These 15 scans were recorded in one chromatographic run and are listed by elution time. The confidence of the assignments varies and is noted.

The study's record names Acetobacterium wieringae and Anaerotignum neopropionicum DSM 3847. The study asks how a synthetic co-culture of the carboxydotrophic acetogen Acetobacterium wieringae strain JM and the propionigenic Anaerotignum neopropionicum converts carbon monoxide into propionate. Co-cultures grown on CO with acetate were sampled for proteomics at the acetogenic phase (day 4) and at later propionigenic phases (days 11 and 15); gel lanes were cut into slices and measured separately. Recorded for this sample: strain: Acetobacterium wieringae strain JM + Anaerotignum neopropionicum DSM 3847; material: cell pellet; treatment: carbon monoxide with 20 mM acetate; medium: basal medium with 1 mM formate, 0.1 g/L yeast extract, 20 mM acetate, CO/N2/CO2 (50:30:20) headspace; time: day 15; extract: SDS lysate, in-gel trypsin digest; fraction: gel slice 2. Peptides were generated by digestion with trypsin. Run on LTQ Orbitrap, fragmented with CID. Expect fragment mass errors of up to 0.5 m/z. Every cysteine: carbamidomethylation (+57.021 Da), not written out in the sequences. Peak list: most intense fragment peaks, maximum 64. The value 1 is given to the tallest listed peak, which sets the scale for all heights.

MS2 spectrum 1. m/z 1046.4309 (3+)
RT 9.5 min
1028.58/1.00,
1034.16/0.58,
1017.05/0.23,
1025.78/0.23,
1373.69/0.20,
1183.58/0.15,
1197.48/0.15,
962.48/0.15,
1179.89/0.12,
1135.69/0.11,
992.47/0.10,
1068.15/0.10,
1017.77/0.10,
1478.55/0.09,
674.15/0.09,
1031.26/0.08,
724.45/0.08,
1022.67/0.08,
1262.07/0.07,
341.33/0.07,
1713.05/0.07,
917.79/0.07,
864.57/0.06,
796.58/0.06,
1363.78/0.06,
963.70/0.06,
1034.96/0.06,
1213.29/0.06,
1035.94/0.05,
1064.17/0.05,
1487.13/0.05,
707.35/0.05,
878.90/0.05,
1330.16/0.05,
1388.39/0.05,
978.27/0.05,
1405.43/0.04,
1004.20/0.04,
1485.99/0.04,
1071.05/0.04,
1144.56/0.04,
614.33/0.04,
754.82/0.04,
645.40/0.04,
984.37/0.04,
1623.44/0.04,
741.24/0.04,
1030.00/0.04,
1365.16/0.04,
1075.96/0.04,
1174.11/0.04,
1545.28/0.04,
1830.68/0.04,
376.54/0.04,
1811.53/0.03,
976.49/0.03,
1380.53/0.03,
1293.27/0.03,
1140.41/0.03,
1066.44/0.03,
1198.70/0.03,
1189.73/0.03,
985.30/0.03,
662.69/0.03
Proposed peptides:
  AEGN(deam)GPSQNEDNNTDNNGGNTGGSGNNATTGAK via the M+2 peak (55%)
  AEGNGPSQNEDNNTDNN(deam)GGNTGGSGNNATTGAK via the M+2 peak (15%)
  AEGNGPSQN(deam)EDNNTDNNGGNTGGSGNNATTGAK via the M+2 peak (5%)
Fragment annotation, assuming the first: 1034.16: y12, 1135.69: y13, 1363.78: y16, 796.58: y18(2+), 614.33: b7, 1330.16: b28(2+), 645.40: y7-NH3, 724.45: b8-H2O, 1071.05: b22-H2O(2+), 1197.48: y25(2+) or b12-NH3, 1034.96: y12 13C

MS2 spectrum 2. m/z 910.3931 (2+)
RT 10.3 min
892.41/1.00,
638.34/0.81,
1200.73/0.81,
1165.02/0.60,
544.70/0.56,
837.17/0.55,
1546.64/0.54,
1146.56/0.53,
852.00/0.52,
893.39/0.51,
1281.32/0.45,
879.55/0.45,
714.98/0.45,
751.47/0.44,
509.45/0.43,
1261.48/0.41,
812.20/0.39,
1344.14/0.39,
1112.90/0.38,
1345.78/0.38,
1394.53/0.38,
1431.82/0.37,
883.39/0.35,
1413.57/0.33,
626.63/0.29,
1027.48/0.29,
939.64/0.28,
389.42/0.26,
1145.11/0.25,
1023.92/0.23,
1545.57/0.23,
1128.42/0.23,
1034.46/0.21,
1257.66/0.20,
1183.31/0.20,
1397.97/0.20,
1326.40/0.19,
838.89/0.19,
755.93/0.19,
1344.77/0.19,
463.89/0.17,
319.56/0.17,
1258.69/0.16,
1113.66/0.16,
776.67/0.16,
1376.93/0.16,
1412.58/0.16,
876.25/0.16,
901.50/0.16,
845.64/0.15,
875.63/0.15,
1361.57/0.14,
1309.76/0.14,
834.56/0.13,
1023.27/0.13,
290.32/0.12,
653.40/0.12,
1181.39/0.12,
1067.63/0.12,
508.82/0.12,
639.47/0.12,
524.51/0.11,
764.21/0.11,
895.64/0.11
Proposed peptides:
  TTAN(deam)SSGSSSSTIDDSSSK (60%)
  TTANSSGSSSSTIDDSSSK via the M+1 peak (35%)
The 1 Da shift has two readings: isotope or deamidation.
Fragment annotation, assuming the first: 638.34: y6, 751.47: y7, 939.64: y9, 1200.73: y12, 1257.66: y13, 1344.77: y14, 1431.82: y15, 1546.64: y16, 389.42: b4, 1412.58: b15, 1394.53: b15-H2O, 901.50: prec-H2O(2+), 639.47: y6 13C, 1258.69: y13 13C

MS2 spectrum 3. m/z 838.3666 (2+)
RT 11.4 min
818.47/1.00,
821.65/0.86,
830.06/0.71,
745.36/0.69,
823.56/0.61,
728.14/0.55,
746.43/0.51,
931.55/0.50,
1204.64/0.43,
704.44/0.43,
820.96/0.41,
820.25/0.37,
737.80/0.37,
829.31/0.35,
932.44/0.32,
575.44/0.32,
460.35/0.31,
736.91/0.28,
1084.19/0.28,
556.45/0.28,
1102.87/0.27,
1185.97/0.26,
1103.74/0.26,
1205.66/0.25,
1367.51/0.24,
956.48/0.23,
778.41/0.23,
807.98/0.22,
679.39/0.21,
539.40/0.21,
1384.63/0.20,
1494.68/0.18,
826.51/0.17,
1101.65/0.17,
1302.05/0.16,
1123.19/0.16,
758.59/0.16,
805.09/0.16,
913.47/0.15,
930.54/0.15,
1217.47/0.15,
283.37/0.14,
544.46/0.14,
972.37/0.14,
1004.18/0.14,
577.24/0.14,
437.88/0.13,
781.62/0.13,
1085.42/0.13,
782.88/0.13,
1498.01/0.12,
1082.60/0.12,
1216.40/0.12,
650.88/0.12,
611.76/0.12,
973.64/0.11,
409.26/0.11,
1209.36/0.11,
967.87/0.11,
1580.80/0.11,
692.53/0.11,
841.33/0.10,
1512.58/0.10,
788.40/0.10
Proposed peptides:
  NADGNTGDINEN(deam)GQQK (98%)
Fragment annotation: 460.35: y4, 575.44: y5, 704.44: y6, 818.47: y7, 931.55: y8, 1204.64: y11, 781.62: y15(2+), 745.36: b8, 972.37: b10, 1101.65: b11, 841.33: b9-NH3, 1384.63: b14-NH3, 1512.58: b15-NH3, 829.31: prec-H2O(2+), 932.44: y8 13C, 1205.66: y11 13C

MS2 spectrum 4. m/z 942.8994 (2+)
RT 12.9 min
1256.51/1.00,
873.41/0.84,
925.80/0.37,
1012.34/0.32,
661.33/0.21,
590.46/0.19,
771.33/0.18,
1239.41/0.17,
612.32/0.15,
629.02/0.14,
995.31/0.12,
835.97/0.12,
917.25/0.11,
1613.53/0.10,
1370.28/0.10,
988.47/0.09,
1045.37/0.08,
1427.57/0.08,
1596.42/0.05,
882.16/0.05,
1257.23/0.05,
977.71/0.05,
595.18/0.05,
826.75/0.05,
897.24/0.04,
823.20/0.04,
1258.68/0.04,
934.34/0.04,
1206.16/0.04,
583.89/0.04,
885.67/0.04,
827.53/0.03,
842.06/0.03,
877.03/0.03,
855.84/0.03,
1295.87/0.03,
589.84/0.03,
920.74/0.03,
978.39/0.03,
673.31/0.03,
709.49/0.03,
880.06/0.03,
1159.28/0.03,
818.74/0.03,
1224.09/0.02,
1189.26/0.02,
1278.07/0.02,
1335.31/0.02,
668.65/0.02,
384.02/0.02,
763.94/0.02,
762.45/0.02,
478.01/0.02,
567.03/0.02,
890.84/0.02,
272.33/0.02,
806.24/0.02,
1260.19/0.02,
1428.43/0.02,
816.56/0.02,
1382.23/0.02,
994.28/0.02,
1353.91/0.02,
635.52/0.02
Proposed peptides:
  DVENGNPNGDPDAGNM(ox)PR (99%)
Fragment annotation: 272.33: y2, 590.46: y5, 661.33: y6, 873.41: y8, 988.47: y9, 1045.37: y10, 1159.28: y11, 1256.51: y12, 1370.28: y13, 1427.57: y14, 771.33: y15(2+), 835.97: y16(2+), 897.24: b9, 1012.34: b10, 1613.53: b16, 1239.41: y12-NH3, 612.32: b6-NH3, 823.20: b8-NH3, 994.28: b10-H2O, 995.31: b10-NH3, 1596.42: b16-NH3, 629.02: b6 or y12(2+), 1428.43: y14 13C

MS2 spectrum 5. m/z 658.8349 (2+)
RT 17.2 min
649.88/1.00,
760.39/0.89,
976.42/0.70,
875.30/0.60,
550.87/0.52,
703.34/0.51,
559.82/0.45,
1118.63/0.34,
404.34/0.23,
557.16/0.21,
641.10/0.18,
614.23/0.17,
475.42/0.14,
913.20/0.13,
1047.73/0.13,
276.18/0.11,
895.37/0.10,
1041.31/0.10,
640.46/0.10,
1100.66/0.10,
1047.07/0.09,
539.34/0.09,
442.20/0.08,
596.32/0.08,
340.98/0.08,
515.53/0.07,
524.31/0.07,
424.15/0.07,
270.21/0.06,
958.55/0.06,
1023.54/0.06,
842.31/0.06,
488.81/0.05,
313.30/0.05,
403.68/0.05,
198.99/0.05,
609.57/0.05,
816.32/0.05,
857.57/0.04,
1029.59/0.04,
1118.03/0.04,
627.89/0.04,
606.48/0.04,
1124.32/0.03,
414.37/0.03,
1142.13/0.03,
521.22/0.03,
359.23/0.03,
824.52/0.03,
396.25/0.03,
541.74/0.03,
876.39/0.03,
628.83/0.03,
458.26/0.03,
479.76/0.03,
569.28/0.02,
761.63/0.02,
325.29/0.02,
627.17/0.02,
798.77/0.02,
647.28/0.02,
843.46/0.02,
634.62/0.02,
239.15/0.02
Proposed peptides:
  VVAATDGPMAQTR (99%)
Fragment annotation: 276.18: y2, 404.34: y3, 475.42: y4, 703.34: y6, 760.39: y7, 875.30: y8, 976.42: y9, 488.81: y9(2+), 1047.73: y10, 524.31: y10(2+), 1118.63: y11, 559.82: y11(2+), 198.99: b2, 270.21: b3, 340.98: b4, 442.20: b5, 557.16: b6, 614.23: b7, 842.31: b9, 913.20: b10, 1041.31: b11, 458.26: y4-NH3, 550.87: y11-H2O(2+), 424.15: b5-H2O, 539.34: b6-H2O, 596.32: b7-H2O, 895.37: b10-H2O, 1023.54: b11-H2O, 313.30: a4, 414.37: a5, 649.88: prec-H2O(2+), 843.46: b9 13C, 876.39: y8 13C

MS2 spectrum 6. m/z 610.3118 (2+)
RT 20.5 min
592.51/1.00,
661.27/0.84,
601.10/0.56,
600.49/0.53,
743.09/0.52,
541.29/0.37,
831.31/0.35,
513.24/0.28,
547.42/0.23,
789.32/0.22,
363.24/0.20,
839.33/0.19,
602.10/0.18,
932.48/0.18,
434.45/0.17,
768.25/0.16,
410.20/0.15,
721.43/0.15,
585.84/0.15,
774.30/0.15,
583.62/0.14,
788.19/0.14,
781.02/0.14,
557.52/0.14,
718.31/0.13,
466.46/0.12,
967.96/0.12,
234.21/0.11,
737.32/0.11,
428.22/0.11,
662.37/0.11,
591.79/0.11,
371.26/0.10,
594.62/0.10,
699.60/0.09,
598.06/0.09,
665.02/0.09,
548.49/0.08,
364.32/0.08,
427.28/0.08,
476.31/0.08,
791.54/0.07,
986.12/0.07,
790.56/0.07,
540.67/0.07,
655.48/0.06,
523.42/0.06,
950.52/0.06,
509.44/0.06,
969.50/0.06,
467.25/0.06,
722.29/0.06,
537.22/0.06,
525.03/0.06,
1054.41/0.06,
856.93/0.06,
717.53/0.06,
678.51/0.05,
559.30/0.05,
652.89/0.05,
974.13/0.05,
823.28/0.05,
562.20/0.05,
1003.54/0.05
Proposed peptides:
  ESATGINLAESK (99%)
Fragment annotation: 234.21: y2, 363.24: y3, 434.45: y4, 547.42: y5, 661.27: y6, 774.30: y7, 831.31: y8, 932.48: y9, 1003.54: y10, 559.30: b6, 371.26: b4-H2O, 428.22: b5-H2O, 541.29: b6-H2O, 655.48: b7-H2O, 768.25: b8-H2O, 839.33: b9-H2O, 969.50: b10-NH3, 601.10: prec-H2O(2+), 548.49: y5 13C, 662.37: y6 13C

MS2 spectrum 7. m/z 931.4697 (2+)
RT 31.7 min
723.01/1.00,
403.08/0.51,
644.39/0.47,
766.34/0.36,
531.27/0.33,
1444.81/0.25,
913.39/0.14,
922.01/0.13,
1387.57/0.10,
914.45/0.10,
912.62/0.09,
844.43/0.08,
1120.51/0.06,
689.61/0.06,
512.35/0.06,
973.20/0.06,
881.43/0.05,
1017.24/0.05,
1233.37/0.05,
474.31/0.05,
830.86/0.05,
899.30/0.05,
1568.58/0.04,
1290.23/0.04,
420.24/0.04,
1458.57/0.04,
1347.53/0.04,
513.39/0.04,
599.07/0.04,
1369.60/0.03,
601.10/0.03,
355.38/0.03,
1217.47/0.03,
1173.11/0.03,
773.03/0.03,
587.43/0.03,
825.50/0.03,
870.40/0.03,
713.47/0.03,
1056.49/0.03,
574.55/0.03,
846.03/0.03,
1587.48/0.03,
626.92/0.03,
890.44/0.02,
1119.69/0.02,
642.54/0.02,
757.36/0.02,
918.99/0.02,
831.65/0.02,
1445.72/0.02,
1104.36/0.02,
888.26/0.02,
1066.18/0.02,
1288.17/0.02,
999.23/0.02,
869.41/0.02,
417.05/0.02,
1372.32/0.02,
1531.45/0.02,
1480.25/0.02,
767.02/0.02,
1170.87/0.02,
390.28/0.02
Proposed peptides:
  VTESPGGLM(ox)ESLGLAGAGAK via the M+1 peak (99%)
Fragment annotation: 403.08: y5, 474.31: y6, 587.43: y7, 644.39: y8, 757.36: y9, 844.43: y10, 1120.51: y12, 1347.53: y15, 1444.81: y16, 723.01: y16(2+), 766.34: y17(2+), 830.86: y18(2+), 881.43: y19(2+), 417.05: b4, 888.26: b9, 1017.24: b10, 1104.36: b11, 1217.47: b12, 1387.57: b14, 1458.57: b15, 870.40: b9-H2O, 1369.60: b14-H2O, 1568.58: b17-H2O, 922.01: prec-H2O(2+), 1445.72: y16 13C

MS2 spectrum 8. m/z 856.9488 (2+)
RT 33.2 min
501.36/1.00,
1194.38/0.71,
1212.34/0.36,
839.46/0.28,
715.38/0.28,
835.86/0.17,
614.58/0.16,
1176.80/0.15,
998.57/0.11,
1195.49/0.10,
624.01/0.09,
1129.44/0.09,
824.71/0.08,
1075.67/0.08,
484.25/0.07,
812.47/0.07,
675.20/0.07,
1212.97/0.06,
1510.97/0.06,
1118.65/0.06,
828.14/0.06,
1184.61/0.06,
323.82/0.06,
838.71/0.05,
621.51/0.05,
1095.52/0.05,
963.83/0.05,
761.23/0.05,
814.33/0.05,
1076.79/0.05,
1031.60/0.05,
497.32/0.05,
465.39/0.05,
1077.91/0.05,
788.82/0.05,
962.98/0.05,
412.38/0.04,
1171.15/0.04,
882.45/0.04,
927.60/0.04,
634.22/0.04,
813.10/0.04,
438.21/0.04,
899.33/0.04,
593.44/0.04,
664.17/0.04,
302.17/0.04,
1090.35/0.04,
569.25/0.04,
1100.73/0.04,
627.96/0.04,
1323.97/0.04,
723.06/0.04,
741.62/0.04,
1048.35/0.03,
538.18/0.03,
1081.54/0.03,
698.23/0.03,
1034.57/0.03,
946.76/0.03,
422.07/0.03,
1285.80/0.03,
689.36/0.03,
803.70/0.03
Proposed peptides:
  LQENVDSLVTIPNDR (90%)
Fragment annotation: 501.36: y4, 614.58: y5, 715.38: y6, 927.60: y8, 1129.44: y10, 899.33: b8, 998.57: b9, 484.25: y4-NH3, 882.45: b8-NH3, 1081.54: b10-H2O

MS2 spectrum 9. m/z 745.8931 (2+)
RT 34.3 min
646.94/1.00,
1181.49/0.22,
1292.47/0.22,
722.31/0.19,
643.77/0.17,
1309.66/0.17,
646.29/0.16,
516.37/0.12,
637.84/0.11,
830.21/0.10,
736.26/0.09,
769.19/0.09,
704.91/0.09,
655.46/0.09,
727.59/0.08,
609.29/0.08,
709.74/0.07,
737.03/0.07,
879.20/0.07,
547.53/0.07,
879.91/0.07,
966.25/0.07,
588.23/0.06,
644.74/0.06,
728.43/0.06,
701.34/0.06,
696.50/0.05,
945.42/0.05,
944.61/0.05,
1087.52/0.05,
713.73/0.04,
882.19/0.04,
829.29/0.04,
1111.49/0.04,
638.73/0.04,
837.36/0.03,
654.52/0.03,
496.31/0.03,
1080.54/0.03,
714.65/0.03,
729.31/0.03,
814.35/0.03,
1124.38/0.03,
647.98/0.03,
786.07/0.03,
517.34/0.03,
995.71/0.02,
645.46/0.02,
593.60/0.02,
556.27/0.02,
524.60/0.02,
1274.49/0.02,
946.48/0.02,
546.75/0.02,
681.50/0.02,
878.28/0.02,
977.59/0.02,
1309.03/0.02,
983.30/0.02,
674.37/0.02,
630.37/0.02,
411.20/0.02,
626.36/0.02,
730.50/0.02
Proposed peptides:
  VVPAELLDENTKY (99%)
Fragment annotation: 411.20: y3, 769.19: y6, 1124.38: y9, 1292.47: y11, 646.94: y11(2+), 609.29: b6, 722.31: b7, 837.36: b8, 966.25: b9, 1080.54: b10, 1181.49: b11, 1309.66: b12, 655.46: b12(2+), 1274.49: y11-H2O, 637.84: y11-H2O(2+)

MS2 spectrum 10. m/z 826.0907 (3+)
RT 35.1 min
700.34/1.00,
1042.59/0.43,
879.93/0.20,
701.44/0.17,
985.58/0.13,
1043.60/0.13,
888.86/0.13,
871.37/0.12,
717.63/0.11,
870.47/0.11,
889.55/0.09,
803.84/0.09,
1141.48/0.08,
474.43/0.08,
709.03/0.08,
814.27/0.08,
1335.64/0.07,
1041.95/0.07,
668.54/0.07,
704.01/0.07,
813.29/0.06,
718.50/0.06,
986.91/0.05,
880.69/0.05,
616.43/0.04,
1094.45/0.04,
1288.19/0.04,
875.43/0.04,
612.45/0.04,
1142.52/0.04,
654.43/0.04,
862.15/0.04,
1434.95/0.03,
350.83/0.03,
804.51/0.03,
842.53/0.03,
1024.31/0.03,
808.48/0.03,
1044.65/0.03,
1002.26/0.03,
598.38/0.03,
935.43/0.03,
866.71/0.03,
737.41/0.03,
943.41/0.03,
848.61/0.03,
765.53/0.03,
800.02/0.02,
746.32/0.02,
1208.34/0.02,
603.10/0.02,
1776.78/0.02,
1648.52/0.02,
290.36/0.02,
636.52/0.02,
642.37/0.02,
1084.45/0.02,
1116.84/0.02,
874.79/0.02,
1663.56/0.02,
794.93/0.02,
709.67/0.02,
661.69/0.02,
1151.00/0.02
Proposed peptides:
  LIKDGDTVTTSGFVGN(deam)GIPEALDR (98%)
Fragment annotation: 474.43: y4, 700.34: y6, 350.83: y6(2+), 813.29: y7, 870.47: y8, 985.58: y9, 1042.59: y10, 1141.48: y11, 642.37: b6, 842.53: b8, 943.41: b9, 1335.64: b13, 668.54: b13(2+), 746.32: b15(2+), 803.84: b16(2+), 1776.78: b18, 888.86: b18(2+), 1002.26: b20(2+), 737.41: b15-H2O(2+), 794.93: b16-H2O(2+), 879.93: b18-H2O(2+), 701.44: y6 13C, 1043.60: y10 13C, 1142.52: y11 13C

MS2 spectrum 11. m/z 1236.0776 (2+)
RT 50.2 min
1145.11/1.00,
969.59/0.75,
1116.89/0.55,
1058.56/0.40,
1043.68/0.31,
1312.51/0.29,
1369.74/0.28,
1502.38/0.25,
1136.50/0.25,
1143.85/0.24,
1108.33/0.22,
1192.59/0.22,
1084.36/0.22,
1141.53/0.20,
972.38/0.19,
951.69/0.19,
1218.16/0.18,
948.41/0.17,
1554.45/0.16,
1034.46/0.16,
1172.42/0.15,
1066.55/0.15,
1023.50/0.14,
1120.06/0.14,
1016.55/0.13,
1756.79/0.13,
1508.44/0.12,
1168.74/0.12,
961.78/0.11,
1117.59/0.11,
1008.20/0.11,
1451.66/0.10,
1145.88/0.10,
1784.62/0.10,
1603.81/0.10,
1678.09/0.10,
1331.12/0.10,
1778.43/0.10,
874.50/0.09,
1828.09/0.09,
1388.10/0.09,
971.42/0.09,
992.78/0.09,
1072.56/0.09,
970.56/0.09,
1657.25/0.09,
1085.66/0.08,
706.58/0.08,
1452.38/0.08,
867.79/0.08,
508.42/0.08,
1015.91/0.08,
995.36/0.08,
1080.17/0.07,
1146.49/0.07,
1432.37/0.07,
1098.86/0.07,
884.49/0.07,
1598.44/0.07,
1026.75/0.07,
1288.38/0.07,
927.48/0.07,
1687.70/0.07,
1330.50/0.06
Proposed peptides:
  DVETALTSTALDLGDPGKDDAFGY (90%)
Fragment annotation: 969.59: y9, 1084.36: y10, 1141.53: y11, 1330.50: b13, 1008.20: b20(2+), 1043.68: b21(2+), 1116.89: b22(2+), 1066.55: y10-H2O, 971.42: b10-H2O, 1369.74: y13 or b14-H2O, 970.56: y9 13C

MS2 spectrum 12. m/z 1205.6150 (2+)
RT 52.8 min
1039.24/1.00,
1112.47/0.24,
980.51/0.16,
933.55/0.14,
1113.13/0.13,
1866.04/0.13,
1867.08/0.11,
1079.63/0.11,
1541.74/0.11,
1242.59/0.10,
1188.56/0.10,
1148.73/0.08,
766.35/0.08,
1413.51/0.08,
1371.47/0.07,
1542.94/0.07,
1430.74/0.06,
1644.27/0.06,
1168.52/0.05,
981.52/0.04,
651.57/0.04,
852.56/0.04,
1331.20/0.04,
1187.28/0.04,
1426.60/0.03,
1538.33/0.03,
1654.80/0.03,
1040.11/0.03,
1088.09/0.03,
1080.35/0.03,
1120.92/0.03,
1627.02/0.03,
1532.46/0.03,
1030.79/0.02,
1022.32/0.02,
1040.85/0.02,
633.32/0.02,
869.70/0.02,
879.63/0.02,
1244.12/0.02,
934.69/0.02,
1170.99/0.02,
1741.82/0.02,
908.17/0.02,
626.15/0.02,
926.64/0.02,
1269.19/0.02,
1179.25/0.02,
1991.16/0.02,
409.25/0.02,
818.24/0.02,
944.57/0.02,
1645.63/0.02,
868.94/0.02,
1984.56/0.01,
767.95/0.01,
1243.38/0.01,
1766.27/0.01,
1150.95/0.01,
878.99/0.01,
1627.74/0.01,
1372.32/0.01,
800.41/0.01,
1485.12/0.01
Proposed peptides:
  DAFPNPNLGLEYVTLDELYAR (90%)
Fragment annotation: 409.25: y3, 766.35: y6, 879.63: y7, 980.51: y8, 1079.63: y9, 1242.59: y10, 1371.47: y11, 1541.74: y13, 1654.80: y14, 1866.04: y16, 933.55: y16(2+), 1039.24: y18(2+), 1112.47: y19(2+), 1168.52: b11, 1430.74: b13, 633.32: y5-H2O, 852.56: b8-NH3, 1022.32: b10-NH3, 1413.51: b13-NH3, 1741.82: b16-H2O, 981.52: y8 13C, 1372.32: y11 13C, 1867.08: y16 13C

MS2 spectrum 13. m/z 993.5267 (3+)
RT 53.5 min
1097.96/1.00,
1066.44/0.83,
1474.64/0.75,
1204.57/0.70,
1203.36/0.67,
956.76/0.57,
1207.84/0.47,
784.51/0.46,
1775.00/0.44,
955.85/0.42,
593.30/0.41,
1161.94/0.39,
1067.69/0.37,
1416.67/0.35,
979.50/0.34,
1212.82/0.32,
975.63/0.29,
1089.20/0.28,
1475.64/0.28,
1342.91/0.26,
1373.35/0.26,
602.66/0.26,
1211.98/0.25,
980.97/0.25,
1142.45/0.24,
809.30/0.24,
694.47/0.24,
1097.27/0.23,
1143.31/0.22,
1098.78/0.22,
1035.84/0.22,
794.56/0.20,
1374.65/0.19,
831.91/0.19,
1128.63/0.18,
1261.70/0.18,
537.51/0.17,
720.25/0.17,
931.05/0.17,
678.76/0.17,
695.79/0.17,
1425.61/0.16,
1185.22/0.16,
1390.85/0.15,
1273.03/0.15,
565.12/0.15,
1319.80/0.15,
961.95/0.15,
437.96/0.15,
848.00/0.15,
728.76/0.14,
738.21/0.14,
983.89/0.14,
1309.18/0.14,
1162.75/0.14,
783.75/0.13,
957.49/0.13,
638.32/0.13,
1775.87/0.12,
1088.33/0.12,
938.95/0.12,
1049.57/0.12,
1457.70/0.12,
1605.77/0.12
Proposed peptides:
  LGIGDVTKPLPEAVITGLHSAVDEMASEK via the M+1 peak (99%)
Fragment annotation: 565.12: y5, 694.47: y6, 809.30: y7, 979.50: y9, 1066.44: y10, 1203.36: y11, 1474.64: y14, 738.21: y14(2+), 1097.96: y21(2+), 1161.94: y22(2+), 1211.98: y23(2+), 1261.70: y24(2+), 955.85: y28(3+), 784.51: b8, 1390.85: b14, 695.79: b14(2+), 831.91: b17(2+), 1775.00: b18, 956.76: b19(2+), 1035.84: b21(2+), 1142.45: b23(2+), 1273.03: b25(2+), 1416.67: b28(2+), 1342.91: b27-H2O(2+), 638.32: b7-H2O or b19(3+), 1475.64: y14 13C, 1775.87: b18 13C

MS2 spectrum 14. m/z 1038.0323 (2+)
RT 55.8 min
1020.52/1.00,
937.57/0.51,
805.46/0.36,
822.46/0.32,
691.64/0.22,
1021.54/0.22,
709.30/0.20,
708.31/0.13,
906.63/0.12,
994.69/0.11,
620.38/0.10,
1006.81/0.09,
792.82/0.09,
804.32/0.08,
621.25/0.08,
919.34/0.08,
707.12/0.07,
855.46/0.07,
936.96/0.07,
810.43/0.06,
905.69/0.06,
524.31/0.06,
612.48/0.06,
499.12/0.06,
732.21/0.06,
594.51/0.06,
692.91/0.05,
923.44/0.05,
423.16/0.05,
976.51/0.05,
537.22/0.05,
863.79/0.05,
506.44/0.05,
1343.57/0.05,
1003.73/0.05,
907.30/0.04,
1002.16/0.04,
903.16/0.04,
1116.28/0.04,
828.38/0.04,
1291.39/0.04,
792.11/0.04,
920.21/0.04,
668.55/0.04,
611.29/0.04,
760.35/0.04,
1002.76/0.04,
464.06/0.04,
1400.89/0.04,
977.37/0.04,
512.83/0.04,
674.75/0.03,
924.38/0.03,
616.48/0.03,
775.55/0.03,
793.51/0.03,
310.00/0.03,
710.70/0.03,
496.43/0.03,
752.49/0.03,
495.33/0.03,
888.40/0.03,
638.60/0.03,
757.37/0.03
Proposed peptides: no reliable match

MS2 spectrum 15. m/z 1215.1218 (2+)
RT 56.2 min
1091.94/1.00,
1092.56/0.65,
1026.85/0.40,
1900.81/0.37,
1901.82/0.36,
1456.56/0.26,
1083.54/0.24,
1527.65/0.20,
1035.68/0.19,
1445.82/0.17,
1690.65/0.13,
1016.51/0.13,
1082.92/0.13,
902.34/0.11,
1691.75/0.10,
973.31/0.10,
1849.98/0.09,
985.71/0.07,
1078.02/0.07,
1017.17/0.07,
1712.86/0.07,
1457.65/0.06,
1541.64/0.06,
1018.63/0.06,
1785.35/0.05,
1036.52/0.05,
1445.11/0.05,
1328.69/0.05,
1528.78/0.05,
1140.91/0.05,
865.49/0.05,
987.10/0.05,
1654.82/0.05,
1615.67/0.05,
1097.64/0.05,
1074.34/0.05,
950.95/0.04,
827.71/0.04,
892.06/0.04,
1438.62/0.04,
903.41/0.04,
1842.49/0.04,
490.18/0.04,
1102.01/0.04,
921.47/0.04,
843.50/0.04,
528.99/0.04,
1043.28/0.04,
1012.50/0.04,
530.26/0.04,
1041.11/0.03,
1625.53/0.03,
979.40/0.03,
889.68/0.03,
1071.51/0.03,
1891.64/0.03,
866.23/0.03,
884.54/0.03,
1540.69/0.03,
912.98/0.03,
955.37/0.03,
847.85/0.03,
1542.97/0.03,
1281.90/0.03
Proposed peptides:
  GAVGIMPIYAPEELVHATGYLPM (99%)
Fragment annotation: 1456.56: y13, 1527.65: y14, 1690.65: y15, 1900.81: y17, 950.95: y17(2+), 1016.51: y18(2+), 902.34: b9, 973.31: b10, 1540.69: b15, 1849.98: b18, 1035.68: b20(2+), 1091.94: b21(2+), 1438.62: y13-H2O, 955.37: b10-H2O, 1082.92: b21-H2O(2+), 903.41: b9 13C, 1457.65: y13 13C, 1528.78: y14 13C, 1691.75: y15 13C, 1901.82: y17 13C